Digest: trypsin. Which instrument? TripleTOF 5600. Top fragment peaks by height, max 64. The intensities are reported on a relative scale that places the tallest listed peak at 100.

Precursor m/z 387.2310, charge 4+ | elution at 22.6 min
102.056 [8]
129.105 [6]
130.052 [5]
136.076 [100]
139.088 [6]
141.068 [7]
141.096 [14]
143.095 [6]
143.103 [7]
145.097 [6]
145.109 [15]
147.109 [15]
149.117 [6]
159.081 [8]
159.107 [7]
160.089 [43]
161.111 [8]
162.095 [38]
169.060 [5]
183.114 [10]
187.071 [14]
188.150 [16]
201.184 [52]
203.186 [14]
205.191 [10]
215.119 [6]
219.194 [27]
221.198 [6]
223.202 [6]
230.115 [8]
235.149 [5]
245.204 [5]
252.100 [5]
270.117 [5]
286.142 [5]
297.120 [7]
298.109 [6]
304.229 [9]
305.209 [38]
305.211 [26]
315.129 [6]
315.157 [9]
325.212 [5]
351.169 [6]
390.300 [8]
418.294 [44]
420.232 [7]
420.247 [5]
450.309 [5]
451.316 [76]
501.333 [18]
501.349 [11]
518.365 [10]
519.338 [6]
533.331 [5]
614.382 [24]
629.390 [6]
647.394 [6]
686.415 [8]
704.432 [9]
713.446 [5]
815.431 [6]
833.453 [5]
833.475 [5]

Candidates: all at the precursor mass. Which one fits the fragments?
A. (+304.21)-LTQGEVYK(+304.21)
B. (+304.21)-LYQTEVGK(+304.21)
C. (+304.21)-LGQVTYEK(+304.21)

Pick A, (+304.21)-LTQGEVYK(+304.21). Compare the matched b and y ions: 8 for A, 2 for B and 2 for C.

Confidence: 0.99
Ions assigned: immonium E (102.056); immonium Y (136.076); internal QGE-H2O (297.120); whole tag (305.211); internal QGE (315.129); a1 (390.300); b1 (418.294); y1 (451.316); b2-H2O (501.333); b2 (519.338); y2 (614.382); b3-H2O (629.390); b3 (647.394); b4-H2O (686.415); b4 (704.432); y3 (713.446); b5 (833.475)